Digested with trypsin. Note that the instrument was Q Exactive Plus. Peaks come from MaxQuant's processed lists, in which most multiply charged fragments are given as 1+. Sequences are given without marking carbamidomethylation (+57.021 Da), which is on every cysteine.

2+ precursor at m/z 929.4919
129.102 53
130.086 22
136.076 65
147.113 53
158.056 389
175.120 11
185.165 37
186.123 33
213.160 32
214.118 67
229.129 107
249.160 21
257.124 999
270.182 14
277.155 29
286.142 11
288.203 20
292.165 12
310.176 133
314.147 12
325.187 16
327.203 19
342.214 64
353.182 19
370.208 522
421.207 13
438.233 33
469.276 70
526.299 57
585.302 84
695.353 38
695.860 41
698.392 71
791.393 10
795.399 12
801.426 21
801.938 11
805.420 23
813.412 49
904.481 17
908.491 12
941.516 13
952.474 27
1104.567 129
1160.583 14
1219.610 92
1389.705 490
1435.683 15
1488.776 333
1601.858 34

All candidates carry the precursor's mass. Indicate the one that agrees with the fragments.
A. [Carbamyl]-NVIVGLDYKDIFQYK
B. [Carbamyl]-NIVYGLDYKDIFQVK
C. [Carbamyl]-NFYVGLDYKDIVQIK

A.

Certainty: 0.90
Assigned peaks: 129.102 = y1-H2O, 130.086 = y1-NH3, 136.076 = imm. Y, 147.113 = y1, 158.056 = b1, 185.165 = internal VI-CO, 213.160 = internal VI, 229.129 = a2, 257.124 = b2, 270.182 = internal IVG, 286.142 = internal GLD, 292.165 = y2-H2O, 310.176 = y2, 342.214 = a3, 353.182 = b3-NH3, 370.208 = b3, 421.207 = y3-NH3, 438.233 = y3, 469.276 = b4, 526.299 = b5, 585.302 = y4, 695.353 = y11++, 695.860 = y11++ M+1, 698.392 = y5, 795.399 = y6-H2O, 801.426 = y13++, 813.412 = y6, 941.516 = y7, 1104.567 = y8, 1160.583 = b10, 1219.610 = y9, 1389.705 = y11, 1488.776 = y12, 1601.858 = y13